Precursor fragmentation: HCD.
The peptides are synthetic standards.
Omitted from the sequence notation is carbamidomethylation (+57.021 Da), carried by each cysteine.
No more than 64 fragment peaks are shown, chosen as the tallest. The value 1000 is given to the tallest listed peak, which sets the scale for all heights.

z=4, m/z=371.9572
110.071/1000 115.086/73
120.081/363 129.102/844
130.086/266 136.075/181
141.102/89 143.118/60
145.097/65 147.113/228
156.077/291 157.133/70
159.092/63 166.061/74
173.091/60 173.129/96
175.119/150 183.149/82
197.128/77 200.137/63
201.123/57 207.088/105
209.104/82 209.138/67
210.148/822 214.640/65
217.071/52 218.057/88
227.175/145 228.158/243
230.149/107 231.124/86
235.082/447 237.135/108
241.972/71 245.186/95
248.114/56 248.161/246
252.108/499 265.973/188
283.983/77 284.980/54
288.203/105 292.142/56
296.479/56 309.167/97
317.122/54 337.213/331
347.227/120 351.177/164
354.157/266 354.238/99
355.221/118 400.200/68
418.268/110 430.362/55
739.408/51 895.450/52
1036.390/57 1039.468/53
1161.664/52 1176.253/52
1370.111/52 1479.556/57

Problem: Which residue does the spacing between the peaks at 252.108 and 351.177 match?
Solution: The distance between the peaks is 99.069, which fits the residue mass of valine (V), 99.068.

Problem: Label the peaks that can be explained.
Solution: y1+ +K 147.113; y2+ +T 248.161; y3+ +V 347.227; y4+ +A 418.268; b2+ +NH 252.108; b3+ +V 351.177; y1-H2O+ 129.102; y1-NH3+ 130.086; y2-H2O+ 230.149; y4-NH3++ 201.123; b2-NH3+ 235.082; imm. H 110.071

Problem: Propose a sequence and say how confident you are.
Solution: {"NHVVKHNHTAVTK": "high"}

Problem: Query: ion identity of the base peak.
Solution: For m/z 110.071, the assignment is imm. H: the immonium ion of histidine.

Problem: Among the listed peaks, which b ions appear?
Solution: b2 and b3.

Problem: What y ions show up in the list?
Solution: y1, y2, y3 and y4.

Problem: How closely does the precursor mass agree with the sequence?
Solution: The calculated m/z comes out at 371.9575, for an error of -0.7 ppm.